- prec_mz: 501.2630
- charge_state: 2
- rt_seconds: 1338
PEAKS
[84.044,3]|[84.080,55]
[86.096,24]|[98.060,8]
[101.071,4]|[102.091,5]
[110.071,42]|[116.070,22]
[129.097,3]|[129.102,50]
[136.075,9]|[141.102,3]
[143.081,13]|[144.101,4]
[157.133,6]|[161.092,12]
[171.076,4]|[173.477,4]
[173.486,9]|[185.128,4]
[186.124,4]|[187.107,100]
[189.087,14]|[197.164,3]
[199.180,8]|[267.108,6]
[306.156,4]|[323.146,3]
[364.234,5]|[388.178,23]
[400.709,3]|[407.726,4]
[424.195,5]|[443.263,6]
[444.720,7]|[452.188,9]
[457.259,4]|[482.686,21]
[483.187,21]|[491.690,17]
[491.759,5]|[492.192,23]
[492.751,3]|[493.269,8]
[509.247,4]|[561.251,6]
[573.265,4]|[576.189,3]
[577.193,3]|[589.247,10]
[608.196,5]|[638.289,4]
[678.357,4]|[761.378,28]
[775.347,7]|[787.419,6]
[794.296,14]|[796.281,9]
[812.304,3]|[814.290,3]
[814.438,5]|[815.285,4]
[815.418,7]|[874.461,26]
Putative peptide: LLHEGQHPA (prob. 99%)
Modifications: none | Theoretical neutral mass: 1000.5090 Da | Precursor mass error: +2.4 ppm | Matched intensity: 36% | Bonds covered: 6 of 8 | Protein match: Pyrroline-5-carboxylate reductase 3 (PYCR3, Q53H96) | Organism: Homo sapiens | Order not fixed by the main ion series: G5-Q6, P8-A9
Interpreted peaks: 84.044 is E-H2O immonium; 86.096 is L/I immonium; 101.071 is Q immonium; 110.071 is H immonium; 187.107 is y2; 199.180 is a2; 306.156 is y3-H2O; 323.146 is int. GQH; 364.234 is b3; 388.178 is y7²⁺; 444.720 is y8²⁺; 452.188 is int. HEGQ; 492.751 is precursor-NH3²⁺; 509.247 is y5; 638.289 is y6; 678.357 is b6; 775.347 is y7; 787.419 is a7; 815.418 is b7

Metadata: Sampled organism(s): Homo sapiens. Recorded for this sample: run type: fraction series; strain: SK-N-MC expressing HLA-A*02:01; material: cells; health: Ewing sarcoma; treatment: interferon gamma; dose: 100 IU/mL; time: 24 h; extract: HLA class I peptides (bb7.2 immunoprecipitation); fraction: 9. Take into account that no protease digestion was applied to these peptides. MS instrument: Orbitrap Fusion | fragmentation: HCD.